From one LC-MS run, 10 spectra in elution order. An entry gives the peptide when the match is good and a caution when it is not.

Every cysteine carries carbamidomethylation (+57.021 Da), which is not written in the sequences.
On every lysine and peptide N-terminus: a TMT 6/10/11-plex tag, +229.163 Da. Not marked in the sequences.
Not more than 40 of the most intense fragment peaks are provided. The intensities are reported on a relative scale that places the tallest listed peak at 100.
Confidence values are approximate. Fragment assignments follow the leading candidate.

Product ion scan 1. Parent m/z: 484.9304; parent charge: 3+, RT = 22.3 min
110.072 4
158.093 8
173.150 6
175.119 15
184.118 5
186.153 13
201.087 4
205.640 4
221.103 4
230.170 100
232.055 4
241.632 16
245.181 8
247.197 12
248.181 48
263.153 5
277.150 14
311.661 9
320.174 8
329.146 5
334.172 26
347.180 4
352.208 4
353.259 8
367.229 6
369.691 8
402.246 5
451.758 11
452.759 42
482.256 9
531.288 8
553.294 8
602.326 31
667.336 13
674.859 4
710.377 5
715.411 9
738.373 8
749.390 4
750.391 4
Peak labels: y1 +R 175.119; y3 +QV 402.246; y4 +E 531.288; y5 +A 602.326; y6 +I 715.411; b1 +H 367.229; b1^2+ 184.118; b2 +D 482.256; b2^2+ 241.632; b3 +A 553.294; b3^2+ 277.150; b4 +N 667.336; b4^2+ 334.172; b5 +A 738.373; b5^2+ 369.691; y1-17 158.093; a5 710.377; internal AEQ 329.146; immonium H 110.072; whole tag 230.170
Best hit: HDANAIAEQVR, probability 99%

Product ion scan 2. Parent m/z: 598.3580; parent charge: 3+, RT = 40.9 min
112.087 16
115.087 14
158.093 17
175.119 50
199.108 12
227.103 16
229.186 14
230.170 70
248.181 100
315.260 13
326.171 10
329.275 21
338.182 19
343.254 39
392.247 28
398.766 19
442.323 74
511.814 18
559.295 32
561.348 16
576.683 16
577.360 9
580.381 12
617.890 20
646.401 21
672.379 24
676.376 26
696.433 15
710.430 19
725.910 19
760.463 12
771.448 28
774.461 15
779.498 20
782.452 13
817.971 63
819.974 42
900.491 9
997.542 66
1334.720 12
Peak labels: y1 +R 175.119; y5 559.295; y6 +L 672.379; y7 +V 771.448; y8 +E 900.491; y9 +P 997.542; y12^2+ +PTR 676.376; y13^2+ +V 725.910; b1 +L 343.254; b2 +V 442.323; b5^2+ +PTR 398.766; b7^2+ +PE 511.814; b8^2+ +V 561.348; b9^2+ +L 617.890; b10^2+ +G 646.401; b11^2+ +Q 710.430; b12^2+ +Q 774.461; y1-17 158.093; y12-17 1334.720; b5-17 779.498; a1 315.260; internal PT 199.108; internal PE 227.103; internal PEV 326.171; immonium R-17 112.087; whole tag 230.170
Best hit: LVPTRPEVLGQQAR, probability 99%

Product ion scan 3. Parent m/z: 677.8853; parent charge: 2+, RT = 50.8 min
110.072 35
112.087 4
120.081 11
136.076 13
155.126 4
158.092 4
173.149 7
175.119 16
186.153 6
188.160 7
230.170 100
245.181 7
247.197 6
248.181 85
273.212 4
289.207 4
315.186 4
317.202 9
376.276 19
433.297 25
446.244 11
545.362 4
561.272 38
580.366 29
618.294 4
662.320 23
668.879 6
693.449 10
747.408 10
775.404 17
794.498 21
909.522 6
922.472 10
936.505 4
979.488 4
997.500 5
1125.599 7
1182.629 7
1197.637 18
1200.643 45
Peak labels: y1 +K 376.276; y2 +G 433.297; y3 +F 580.366; y4 +I 693.449; y5 +T 794.498; y6 +D 909.522; b1 +S 317.202; b2 +E 446.244; b3 +D 561.272; b4 +T 662.320; b5 +I 775.404; b6 +F 922.472; b7 +G 979.488; a1 289.207; a5 747.408; precursor-18^2+ 668.879; immonium F 120.081; whole tag 230.170
Best hit: SEDTIFGK, probability 99%

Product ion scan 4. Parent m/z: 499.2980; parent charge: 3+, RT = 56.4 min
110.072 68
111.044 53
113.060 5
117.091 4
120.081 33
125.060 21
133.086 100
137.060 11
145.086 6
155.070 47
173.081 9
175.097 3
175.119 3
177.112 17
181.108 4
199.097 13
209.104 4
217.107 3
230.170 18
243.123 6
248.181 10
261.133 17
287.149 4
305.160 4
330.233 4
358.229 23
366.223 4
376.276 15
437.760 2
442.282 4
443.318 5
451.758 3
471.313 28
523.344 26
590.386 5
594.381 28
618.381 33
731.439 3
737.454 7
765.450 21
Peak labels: y1 +K 376.276; y2 +F 523.344; y3 +A 594.381; y4 +H 731.439; y4^2+ 366.223; b1 +Q 358.229; b2 +I 471.313; b3 +F 618.381; b4 +F 765.450; b5^2+ +H 451.758; a1 330.233; a2 443.318; a3 590.386; a4 737.454; internal HA-28 181.108; internal HA 209.104; immonium H 110.072; immonium F 120.081; whole tag 230.170
Best hit: QIFFHAFK, probability 99%

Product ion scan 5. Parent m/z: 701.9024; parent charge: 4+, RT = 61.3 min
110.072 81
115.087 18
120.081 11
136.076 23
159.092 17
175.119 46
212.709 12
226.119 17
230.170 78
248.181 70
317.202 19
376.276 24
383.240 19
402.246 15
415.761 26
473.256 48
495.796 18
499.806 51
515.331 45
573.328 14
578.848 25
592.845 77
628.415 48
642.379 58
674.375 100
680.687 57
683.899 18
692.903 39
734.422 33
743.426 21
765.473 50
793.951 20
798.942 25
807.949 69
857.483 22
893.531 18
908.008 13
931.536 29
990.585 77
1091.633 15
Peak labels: y1 +R 175.119; y3 +LN 402.246; y4 +L 515.331; y5 +L 628.415; y6 +H 765.473; y6^2+ 383.240; y7 +Q 893.531; y8 +P 990.585; y8^2+ 495.796; y9 +T 1091.633; b2 +QD 473.256; b3^2+ +K 415.761; b5^2+ +PA 499.806; b6^2+ +W 592.845; b7^2+ +V 642.379; b8^2+ +T 692.903; b9^2+ +T 743.426; b10^2+ +E 807.949; b11^2+ +V 857.483; b12^2+ +T 908.008; b8-18^2+ 683.899; b9-18^2+ 734.422; b10-18^2+ 798.942; internal PQ 226.119; immonium H 110.072; immonium W 159.092; whole tag 230.170
Best hit: QDKPAWVTTEVTPQHLLLNR, probability 99%

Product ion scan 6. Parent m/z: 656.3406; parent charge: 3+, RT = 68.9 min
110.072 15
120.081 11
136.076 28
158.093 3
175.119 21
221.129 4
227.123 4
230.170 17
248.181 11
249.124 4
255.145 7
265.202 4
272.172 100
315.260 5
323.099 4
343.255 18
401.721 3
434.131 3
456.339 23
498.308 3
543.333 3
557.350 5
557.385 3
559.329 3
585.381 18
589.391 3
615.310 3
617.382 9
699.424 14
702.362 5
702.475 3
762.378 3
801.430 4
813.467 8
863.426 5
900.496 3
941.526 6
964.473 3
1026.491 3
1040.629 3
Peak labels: y1 +R 175.119; y2 +P 272.172; y5 +EVD 615.310; y6 +F 762.378; y7 +T 863.426; y8 +Y 1026.491; b1 +L 343.255; b2 +L 456.339; b3 +E 585.381; b4 +N 699.424; b5 +N 813.467; b6 +Q 941.526; y1-17 158.093; y2-17 255.145; a1 315.260; a3 557.385; internal TF-28 221.129; internal TF 249.124; immonium F 120.081; immonium Y 136.076; whole tag 230.170
Best hit: LLENNQYTFEVDPR, probability 99%

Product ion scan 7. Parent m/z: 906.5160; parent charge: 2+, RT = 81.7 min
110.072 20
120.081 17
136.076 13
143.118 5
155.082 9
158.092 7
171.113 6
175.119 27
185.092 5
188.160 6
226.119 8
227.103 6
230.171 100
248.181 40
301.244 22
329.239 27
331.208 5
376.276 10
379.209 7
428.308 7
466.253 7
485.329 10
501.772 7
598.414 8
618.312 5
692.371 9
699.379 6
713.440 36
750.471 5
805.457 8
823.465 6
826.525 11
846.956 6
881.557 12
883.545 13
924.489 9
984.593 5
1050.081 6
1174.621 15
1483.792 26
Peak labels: y1 +R 175.119; y8 881.557; y13 1483.792; b1 +V 329.239; y1-17 158.092; a1 301.244; immonium F 120.081; whole tag 230.171
Best hit: VPEFNDLGLPQVVR, probability 60%
Likely co-fragmented peptide: VVGIDLGTTNSCVAVMEGGKPTVIANAEGFR, charge 4, m/z 905.99; its peaks: y3 379.209; b2 428.308; b3 485.329; b4 598.414; b5 713.440; b6 826.525; b7 883.545; b8 984.593; y11 1174.621

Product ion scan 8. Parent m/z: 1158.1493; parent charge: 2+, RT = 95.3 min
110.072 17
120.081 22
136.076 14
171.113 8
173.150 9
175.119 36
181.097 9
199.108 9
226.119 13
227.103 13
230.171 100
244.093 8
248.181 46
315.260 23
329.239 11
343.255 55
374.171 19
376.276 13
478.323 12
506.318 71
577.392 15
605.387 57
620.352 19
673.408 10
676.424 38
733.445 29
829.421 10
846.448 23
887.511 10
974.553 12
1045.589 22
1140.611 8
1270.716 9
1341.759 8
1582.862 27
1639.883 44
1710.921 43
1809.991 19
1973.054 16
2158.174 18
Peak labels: y1 +R 175.119; y5 620.352; y7 +PE 846.448; y11 1270.716; y12 +A 1341.759; y15 +PGS 1582.862; y16 +G 1639.883; y17 +A 1710.921; y18 +V 1809.991; y19 +Y 1973.054; b1 +L 343.255; b2 +Y 506.318; b3 +V 605.387; b4 +A 676.424; b5 +G 733.445; b8 +PGS 974.553; b9 +A 1045.589; y7-17 829.421; y10-17 1140.611; a1 315.260; a2 478.323; a3 577.392; internal VA 171.113; internal PT-18 181.097; internal PT 199.108; internal AGP 226.119; internal PE 227.103; internal PEF 374.171; immonium F 120.081; immonium Y 136.076; whole tag 230.171
Best hit: LYVAGPGSALPTLPEFLGQR, probability 99%

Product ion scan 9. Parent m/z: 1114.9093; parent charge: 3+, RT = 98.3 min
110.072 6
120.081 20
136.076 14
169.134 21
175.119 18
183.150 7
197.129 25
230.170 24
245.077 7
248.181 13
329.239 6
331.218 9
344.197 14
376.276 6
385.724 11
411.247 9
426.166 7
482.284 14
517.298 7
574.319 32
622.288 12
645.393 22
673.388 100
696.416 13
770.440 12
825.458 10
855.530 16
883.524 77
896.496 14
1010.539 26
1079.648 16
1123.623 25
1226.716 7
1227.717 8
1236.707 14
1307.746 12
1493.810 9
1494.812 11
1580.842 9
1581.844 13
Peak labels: y1 +R 175.119; y3 +HV 411.247; y4 +A 482.284; y6 +TI 696.416; y7 +E 825.458; y8 +A 896.496; y9 +N 1010.539; y10 +L 1123.623; y11 +L 1236.707; y12 +A 1307.746; y14 +GE 1493.810; y15 +S 1580.842; b1 +T 331.218; b2 +W 517.298; b3 +G 574.319; b4 +V 673.388; b5 +P 770.440; b6 +I 883.524; b8 +PV 1079.648; b9 +F 1226.716; a4 645.393; a6 855.530; internal VP-28 169.134; internal VP 197.129; internal DE 245.077; internal PVF 344.197; internal FYD 426.166; internal PVFYD 622.288; immonium H 110.072; immonium F 120.081; immonium Y 136.076; whole tag 230.170; b9 isotope 1227.717; y14 isotope 1494.812; y15 isotope 1581.844
Best hit: TWGVPIPVFYDEESGEALLNAETIAHVR, probability 99%

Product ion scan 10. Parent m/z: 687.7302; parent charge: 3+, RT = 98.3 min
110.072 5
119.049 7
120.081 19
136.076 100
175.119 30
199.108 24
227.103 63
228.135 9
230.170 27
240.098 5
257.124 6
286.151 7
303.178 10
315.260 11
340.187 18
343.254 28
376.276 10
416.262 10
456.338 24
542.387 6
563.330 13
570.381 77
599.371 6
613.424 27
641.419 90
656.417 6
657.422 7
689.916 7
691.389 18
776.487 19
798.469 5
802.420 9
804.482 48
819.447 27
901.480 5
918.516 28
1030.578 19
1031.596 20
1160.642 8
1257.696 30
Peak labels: y1 +R 175.119; y2 +Q 303.178; y3 +L 416.262; y4 +F 563.330; y5 +Q 691.389; y6 +Q 819.447; y7 +V 918.516; y8 +I 1031.596; y9 +E 1160.642; y10 +P 1257.696; b1 +L 343.254; b2 +I 456.338; b3 +N 570.381; b4 +A 641.419; b5 +Y 804.482; b7 +PE 1030.578; y2-17 286.151; y6-17 802.420; a1 315.260; a3 542.387; a4 613.424; a5 776.487; internal PE-28 199.108; internal PE 227.103; internal IN 228.135; internal QQ 257.124; internal PEI 340.187; immonium F 120.081; immonium Y 136.076; whole tag 230.170
Best hit: LINAYPEIVQQFLQR, probability 99%

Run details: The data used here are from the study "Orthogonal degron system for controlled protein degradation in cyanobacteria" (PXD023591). The sample originates from Synechococcus elongatus PCC 7942 = FACHB-805. Recorded for this sample: strain: PCC 7942; method: TMT labelling, nanoLC-MS/MS Q Exactive HF-X, HCD DDA; mixed conditions: uninduced, 2 h induced, 4 h induced degron system (3 replicates each). The protease used was trypsin.